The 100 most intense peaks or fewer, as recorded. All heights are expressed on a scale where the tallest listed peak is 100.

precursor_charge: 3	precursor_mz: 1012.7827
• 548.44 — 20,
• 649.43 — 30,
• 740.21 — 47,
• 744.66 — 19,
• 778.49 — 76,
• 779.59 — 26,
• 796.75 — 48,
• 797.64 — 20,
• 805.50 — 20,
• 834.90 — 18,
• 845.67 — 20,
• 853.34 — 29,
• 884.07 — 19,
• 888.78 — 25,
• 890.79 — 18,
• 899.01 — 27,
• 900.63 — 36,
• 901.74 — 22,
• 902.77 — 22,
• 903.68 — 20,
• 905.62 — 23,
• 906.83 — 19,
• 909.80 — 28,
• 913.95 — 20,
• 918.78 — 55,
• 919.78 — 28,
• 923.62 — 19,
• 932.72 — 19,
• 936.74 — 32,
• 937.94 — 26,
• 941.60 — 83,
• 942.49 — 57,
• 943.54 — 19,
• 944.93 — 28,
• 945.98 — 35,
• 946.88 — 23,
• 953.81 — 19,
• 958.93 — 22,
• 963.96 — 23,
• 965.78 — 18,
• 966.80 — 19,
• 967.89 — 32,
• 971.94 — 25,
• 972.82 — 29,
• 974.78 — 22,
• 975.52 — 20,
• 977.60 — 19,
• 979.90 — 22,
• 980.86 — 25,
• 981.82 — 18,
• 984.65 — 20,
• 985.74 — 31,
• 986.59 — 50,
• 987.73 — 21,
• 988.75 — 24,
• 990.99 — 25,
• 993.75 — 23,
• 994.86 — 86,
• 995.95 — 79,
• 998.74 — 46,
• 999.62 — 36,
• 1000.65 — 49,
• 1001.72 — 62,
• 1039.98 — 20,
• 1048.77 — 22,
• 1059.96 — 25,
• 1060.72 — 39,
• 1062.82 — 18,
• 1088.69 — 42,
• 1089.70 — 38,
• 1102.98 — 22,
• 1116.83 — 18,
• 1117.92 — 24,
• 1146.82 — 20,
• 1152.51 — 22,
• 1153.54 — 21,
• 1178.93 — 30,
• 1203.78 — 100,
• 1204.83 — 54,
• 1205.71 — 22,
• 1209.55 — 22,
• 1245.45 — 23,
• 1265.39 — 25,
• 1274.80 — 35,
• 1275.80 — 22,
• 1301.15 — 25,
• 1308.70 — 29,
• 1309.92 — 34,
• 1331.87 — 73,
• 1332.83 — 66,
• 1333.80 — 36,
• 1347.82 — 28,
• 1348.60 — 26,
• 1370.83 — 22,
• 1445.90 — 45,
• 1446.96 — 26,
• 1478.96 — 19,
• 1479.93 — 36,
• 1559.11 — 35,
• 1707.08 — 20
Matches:
  SW[+31.9898]IAEDALVEDALLM[+15.9949]GADFYETDEER	favoured
Observed mass: 3035.326 Da
Assignments: 548.44 = y4; 649.43 = y5; 740.21 = y12++; 778.49 = y6; 779.59 = y6 M+1; 796.75 = y13++; 805.50 = b7; 853.34 = y14++; 888.78 = y15++; 900.63 = b8-H2O; 901.74 = b8-H2O M+1; 918.78 = b8; 919.78 = b8 M+1; 923.62 = y7-H2O; 941.60 = y7; 942.49 = y7 M+1; 945.98 = y16++; 1048.77 = b19++; 1088.69 = y8; 1116.83 = y19++; 1146.82 = b10; 1152.51 = y20++; 1203.78 = y9; 1204.83 = y9 M+1; 1245.45 = b22++; 1274.80 = y10; 1275.80 = y10 M+1; 1309.92 = y23++; 1331.87 = y11; 1445.90 = b13; 1446.96 = b13 M+1; 1559.11 = b14

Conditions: The origin of the sample is Selaginella moellendorffii. Sample conditions: run type: fraction series; material: green tissue; extract: native protein extract, size exclusion chromatography; fraction: SEC fraction 20. Digested with trypsin. Tandem mass spectra were obtained on Orbitrap Fusion Lumos. Fragments were measured at unit resolution, so match them within 0.5 m/z.